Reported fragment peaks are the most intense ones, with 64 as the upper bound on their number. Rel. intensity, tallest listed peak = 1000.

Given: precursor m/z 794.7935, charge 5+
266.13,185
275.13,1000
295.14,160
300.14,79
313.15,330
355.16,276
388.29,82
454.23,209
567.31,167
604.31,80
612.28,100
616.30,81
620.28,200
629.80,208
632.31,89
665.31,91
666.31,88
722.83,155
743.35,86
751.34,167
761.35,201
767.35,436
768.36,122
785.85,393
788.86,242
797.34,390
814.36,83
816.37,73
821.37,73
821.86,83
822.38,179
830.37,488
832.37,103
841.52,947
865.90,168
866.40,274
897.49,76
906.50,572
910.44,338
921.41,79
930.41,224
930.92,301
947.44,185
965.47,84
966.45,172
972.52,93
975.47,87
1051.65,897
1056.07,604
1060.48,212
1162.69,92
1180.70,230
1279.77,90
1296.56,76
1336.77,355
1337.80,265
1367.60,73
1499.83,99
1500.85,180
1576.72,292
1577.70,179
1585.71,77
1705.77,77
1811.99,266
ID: HHPSNKEEEGLAN[Deamidated]GSAAEPAMPNTYGVEPLPQEVLKK
Confidence: 0.90
Could also be: nothing close
Mods: deamidation on N13 | Elemental formula: C172H269N47O59S | Monoisotopic mass: 3968.9214 Da | Precursor error: +2.4 ppm | Backbone bonds with an ion: 14 of 36 | Protein match: DNA replication licensing factor MCM2 (MCM2, P49736) | Location: 686-722
Peak identities: 388.29 [y3 +LKK] | 841.52 [y7] | 1051.65 [y9 +PL] | 1180.70 [y10 +E] | 1279.77 [y11 +V] | 1811.99 [y16] | 906.50 [y16^2] | 1056.07 [y19^2 +PAM] | 275.13 [b2 +HH] | 629.80 [b11^2] | 665.31 [b12^2 +A] | 722.83 [b13^2 +N[Deamidated]] | 751.34 [b14^2 +G] | 830.37 [b16^2 +SA] | 865.90 [b17^2 +A] | 930.41 [b18^2 +E] | 1162.69 [y10-H2O] | 897.49 [y16-H2O^2] | 785.85 [b15-H2O^2] | 821.37 [b16-H2O^2] | 821.86 [b16-NH3^2] | 921.41 [b18-H2O^2] | 295.14 [internal PNT-H2O] | 300.14 [internal PAM] | 313.15 [internal PNT] | 355.16 [internal PQE] | 454.23 [internal PQEV] | 612.28 [internal PAMPNT] | 866.40 [b17^2 M+1] | 930.92 [b18^2 M+1]

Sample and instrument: Species sampled: Homo sapiens. Proteolytic enzyme: trypsin. The peptide ions were fragmented by HCD.